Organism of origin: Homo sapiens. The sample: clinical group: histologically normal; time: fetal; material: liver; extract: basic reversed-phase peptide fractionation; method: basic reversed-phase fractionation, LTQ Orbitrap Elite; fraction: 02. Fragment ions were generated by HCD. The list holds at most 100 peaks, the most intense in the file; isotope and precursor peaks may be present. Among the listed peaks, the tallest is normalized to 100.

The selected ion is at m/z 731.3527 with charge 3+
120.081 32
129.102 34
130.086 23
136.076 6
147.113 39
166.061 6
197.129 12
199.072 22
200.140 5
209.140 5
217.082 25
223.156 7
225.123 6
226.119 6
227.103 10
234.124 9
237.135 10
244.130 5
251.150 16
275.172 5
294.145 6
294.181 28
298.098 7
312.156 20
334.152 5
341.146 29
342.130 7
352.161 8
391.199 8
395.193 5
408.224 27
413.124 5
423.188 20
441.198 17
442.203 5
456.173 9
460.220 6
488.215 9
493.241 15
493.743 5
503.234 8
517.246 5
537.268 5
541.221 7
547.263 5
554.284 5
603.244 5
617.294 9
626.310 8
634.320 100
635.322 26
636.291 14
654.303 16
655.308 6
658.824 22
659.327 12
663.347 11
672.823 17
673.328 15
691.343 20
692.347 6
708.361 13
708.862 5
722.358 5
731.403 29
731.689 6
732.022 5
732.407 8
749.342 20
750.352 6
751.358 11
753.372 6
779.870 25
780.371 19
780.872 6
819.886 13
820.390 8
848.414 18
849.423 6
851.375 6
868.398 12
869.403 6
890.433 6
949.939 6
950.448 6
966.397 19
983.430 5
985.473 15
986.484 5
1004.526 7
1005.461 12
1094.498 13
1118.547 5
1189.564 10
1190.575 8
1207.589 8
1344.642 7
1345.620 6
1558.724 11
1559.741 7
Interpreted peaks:
immonium F: 120.081
y1-H2O: 129.102
y1-NH3: 130.086
y1: 147.113
a2: 197.129
internal-SE-H2O: 199.072
internal-HV-CO: 209.140
internal-SE: 217.082
internal-LH-CO: 223.156
b2: 225.123
internal-PE: 227.103
internal-HV: 237.135
internal-DK: 244.130
internal-LH: 251.150
b3-H2O: 294.145
y2: 294.181
internal-HC(+57.02): 298.098
b3: 312.156
internal-PEN: 341.146
internal-DPE: 342.130
internal-HVD: 352.161
y3-NH3: 391.199
y3: 408.224
internal-HC(+57.02)D: 413.124
b4-H2O: 423.188
b4: 441.198
b4 isotope: 442.203
internal-DPEN: 456.173
internal-PENF: 488.215
y8^2+: 493.241
y8^2+ isotope: 493.743
internal-C(+57.02)DKL: 517.246
y4: 537.268
internal-HC(+57.02)DK: 541.221
b5: 554.284
y5-NH3: 617.294
y5: 634.320
y5 isotope: 635.322
a6: 663.347
b11^2+: 672.823
b11^2+ isotope: 673.328
b6: 691.343
b6 isotope: 692.347
b12^2+: 722.358
y6: 749.342
y6 isotope: 750.352
y12^2+: 751.358
b13^2+: 779.870
b13^2+ isotope: 780.371
b13^2+ 2nd isotope: 780.872
y13^2+: 819.886
y13^2+ isotope: 820.390
y7: 848.414
y7 isotope: 849.423
b7: 851.375
b16^2+: 949.939
b16^2+ isotope: 950.448
b8: 966.397
y8: 985.473
y8 isotope: 986.484
b9: 1094.498
b10-H2O: 1189.564
b10-H2O isotope: 1190.575
b10: 1207.589
b11: 1344.642
b13: 1558.724
b13 isotope: 1559.741
Rank 1: (-17.03)-QLSELHC(+57.02)DKLHVDPENFK
Match probability: 99%
Calculated monoisotopic mass: 2191.0368 Da | Matched intensity: 77% | Measured neutral mass: 2191.036 Da | Order not fixed by the main ion series: Q1-L2